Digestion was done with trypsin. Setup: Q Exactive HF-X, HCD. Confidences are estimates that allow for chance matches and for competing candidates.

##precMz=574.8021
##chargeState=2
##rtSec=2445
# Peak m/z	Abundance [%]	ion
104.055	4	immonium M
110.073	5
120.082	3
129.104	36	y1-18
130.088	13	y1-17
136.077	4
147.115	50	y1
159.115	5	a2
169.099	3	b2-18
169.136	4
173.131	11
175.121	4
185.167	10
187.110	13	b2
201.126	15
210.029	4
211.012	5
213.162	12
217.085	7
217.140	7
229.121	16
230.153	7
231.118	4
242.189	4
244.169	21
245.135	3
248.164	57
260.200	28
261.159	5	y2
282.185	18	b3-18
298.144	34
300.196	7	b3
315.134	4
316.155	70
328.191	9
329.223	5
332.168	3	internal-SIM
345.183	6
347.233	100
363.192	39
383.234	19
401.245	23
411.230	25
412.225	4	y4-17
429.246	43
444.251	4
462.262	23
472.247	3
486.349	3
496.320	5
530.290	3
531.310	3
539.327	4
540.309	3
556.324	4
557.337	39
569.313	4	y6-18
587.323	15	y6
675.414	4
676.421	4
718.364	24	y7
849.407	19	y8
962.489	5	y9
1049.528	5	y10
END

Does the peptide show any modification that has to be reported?
No modification to report.

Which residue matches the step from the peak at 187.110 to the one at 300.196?
A residue mass of 113.084, that of leucine or isoleucine (L/I), matches the observed gap of 113.086.

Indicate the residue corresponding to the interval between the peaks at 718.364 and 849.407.
Observed difference: 131.043. Matching residue: methionine (M). Residue mass: 131.040.

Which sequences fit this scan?
  VSIMMGTPANK 99%